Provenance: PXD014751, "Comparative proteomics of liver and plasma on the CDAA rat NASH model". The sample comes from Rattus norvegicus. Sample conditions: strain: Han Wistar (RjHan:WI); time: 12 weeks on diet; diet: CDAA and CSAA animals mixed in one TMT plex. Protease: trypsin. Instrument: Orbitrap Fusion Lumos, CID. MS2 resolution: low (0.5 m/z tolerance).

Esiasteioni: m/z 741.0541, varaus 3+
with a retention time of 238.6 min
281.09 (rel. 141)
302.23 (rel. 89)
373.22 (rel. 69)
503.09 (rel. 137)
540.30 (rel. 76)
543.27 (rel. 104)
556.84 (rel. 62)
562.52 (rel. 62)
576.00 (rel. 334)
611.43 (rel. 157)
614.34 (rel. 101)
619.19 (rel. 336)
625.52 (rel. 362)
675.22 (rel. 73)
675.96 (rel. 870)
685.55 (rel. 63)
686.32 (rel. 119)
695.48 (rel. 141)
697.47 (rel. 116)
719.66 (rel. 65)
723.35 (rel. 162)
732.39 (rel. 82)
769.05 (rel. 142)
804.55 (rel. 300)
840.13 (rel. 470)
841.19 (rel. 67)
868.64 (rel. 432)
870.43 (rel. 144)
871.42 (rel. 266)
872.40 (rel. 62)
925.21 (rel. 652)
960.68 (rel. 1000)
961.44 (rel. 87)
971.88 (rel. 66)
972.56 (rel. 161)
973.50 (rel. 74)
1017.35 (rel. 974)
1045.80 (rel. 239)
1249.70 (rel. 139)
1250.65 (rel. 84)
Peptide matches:
* [TMT6plex]-TNLYQDDAVTGEAAGLALGL (prob. 90%)
Formula: C94[13C]4H158N23[15N]O34
Cleavages seen: 10 of 19
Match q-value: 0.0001
Protein's organism: Rattus norvegicus
Neutral mass: 2220.140 Da
Residues whose order the peaks leave open: T1-V9, G11-E12
Peak annotations:
302.23,y3
373.22,y4
540.30,b3-H2O
543.27,y6
614.34,y7
625.52,b9++
675.96,b10++
685.55,y8
695.48,b11-H2O++
769.05,b12++
804.55,b13++
840.13,b14++
868.64,b15++
871.42,y10
872.40,y10 isotope
925.21,b16++
960.68,b17++
972.56,y11
973.50,y11 isotope
1017.35,b18++
1045.80,b19++
1249.70,b9
1250.65,b9 isotope